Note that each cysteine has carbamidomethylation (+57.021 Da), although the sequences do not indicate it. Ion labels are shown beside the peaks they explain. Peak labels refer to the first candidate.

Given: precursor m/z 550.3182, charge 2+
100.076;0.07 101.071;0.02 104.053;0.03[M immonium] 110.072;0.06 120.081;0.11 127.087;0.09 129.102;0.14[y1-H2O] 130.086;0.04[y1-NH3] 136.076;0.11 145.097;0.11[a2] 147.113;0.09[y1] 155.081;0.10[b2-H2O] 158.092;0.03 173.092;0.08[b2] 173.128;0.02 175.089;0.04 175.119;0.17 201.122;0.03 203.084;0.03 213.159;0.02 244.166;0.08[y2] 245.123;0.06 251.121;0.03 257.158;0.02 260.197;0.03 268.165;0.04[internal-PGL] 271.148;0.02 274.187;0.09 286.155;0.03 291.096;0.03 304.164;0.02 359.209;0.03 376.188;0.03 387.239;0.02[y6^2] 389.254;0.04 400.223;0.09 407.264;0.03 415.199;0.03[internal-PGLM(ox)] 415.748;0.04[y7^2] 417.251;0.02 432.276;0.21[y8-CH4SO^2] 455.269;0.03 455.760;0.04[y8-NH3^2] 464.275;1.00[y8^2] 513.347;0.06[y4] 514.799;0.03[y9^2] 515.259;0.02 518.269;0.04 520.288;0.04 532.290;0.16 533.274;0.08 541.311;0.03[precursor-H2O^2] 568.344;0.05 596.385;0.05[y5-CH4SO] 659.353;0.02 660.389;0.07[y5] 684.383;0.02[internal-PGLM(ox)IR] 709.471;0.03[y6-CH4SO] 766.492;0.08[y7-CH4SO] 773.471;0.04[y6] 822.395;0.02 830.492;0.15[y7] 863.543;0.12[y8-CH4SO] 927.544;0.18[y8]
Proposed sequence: ATPGLM(ox)IRPK (confidence 0.99)
Elemental formula: C48H86N14O13S
Theoretical neutral mass: 1098.6220 Da
Explained intensity: 61%
Backbone bonds with an ion: 8 of 9
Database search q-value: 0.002
Protein's organism: Mus musculus
Neutral mass: 1098.622 Da
Specificity: one end was not made by the enzyme

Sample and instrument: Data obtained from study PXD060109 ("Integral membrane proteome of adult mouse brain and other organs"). The sample originates from Mus musculus. Recorded for this sample: genotype: wild type; material: forebrain; extract: integral membrane fraction (carbonate-extracted); time: adult. Enzyme used for proteolysis: trypsin.